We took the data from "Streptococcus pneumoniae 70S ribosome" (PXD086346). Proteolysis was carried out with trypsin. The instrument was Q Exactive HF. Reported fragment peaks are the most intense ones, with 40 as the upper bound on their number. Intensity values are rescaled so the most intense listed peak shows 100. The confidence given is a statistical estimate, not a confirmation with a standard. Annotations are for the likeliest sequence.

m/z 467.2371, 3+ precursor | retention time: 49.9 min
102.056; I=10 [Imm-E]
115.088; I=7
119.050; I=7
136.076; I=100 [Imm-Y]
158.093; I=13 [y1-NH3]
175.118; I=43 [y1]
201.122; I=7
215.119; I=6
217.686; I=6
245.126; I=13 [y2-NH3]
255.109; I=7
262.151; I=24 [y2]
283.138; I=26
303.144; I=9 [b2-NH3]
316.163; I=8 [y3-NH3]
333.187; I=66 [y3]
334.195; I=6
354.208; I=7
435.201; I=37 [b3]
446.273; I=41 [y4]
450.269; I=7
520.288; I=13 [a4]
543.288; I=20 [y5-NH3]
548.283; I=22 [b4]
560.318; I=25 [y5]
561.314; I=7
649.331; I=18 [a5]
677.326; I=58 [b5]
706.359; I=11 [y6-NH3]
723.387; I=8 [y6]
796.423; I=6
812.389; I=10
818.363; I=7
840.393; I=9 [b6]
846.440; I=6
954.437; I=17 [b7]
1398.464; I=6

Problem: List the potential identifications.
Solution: YRDLEYNLASR
Confidence in the match: confident, 99%
Competing matches: none in contention

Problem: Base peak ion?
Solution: m/z 136.076 is assigned as Imm-Y, that is, the immonium ion of tyrosine.